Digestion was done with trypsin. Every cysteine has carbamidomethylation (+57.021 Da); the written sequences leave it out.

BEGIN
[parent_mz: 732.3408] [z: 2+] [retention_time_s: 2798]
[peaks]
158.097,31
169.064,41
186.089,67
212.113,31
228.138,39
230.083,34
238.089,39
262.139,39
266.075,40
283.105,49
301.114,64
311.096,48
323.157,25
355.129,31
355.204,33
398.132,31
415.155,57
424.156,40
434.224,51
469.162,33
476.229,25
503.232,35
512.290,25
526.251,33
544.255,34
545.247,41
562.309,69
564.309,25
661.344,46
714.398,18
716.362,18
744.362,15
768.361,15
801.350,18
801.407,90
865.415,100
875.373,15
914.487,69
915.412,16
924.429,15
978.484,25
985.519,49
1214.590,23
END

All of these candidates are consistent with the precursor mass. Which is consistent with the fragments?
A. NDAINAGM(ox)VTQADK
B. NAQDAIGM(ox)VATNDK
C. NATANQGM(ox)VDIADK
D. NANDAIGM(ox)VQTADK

D: NANDAIGM(ox)VQTADK. Looking at matched b and y ions, we get 4 for A, 2 for B, 2 for C and 7 for D.

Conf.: almost certain
Explained peaks: b2 (186.089) | y2 (262.139) | b3-NH3 (283.105) | internal AND (301.114) | b4-NH3 (398.132) | b4 (415.155) | y4 (434.224) | b5-NH3 (469.162) | y5-NH3 (545.247) | y6 (661.344) | y8-CH4SO (801.407) | y8 (865.415) | y9-CH4SO (914.487) | y9 (978.484) | y12-CH4SO (1214.590)